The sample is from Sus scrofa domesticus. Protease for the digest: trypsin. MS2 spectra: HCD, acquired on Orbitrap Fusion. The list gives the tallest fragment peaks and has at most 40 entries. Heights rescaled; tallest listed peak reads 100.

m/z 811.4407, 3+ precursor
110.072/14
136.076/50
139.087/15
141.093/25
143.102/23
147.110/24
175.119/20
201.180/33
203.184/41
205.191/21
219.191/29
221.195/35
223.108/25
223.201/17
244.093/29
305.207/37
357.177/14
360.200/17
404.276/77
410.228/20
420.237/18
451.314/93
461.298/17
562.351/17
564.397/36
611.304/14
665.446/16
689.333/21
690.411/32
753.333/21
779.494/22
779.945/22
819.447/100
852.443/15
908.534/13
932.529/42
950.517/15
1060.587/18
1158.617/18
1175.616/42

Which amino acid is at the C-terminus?
K (lysine).

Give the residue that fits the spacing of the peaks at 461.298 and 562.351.
Here the gap is 101.053, a match for threonine (T) with its residue mass of 101.048.

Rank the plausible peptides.
[iTRAQ8plex]-VGTQELQDVSYENTLK[iTRAQ8plex], very strong

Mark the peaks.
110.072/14 [unknown]
136.076/50 [Imm-Y]
139.087/15 [unknown]
141.093/25 [unknown]
143.102/23 [unknown]
147.110/24 [unknown]
175.119/20 [unknown]
201.180/33 [unknown]
203.184/41 [unknown]
205.191/21 [unknown]
219.191/29 [unknown]
221.195/35 [unknown]
223.108/25 [unknown]
223.201/17 [unknown]
244.093/29 [internal QD]
305.207/37 [unknown]
357.177/14 [internal LQD]
360.200/17 [unknown]
404.276/77 [b1]
410.228/20 [unknown]
420.237/18 [unknown]
451.314/93 [y1]
461.298/17 [b2]
562.351/17 [b3]
564.397/36 [y2]
611.304/14 [unknown]
665.446/16 [y3]
689.333/21 [unknown]
690.411/32 [b4]
753.333/21 [unknown]
779.494/22 [y4]
779.945/22 [unknown]
819.447/100 [b5]
852.443/15 [unknown]
908.534/13 [y5]
932.529/42 [b6]
950.517/15 [unknown]
1060.587/18 [b7]
1158.617/18 [y7]
1175.616/42 [b8]

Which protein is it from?
Thimet oligopeptidase (THOP1, P47788), residues 51 to 66; number of other genes with the same peptide: 14.

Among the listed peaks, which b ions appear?
b1, b2, b3, b4, b5, b6, b7 and b8.

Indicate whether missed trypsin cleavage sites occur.
There are none.

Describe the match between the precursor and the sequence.
Calculated m/z 811.4425 implies an error of -2.2 ppm.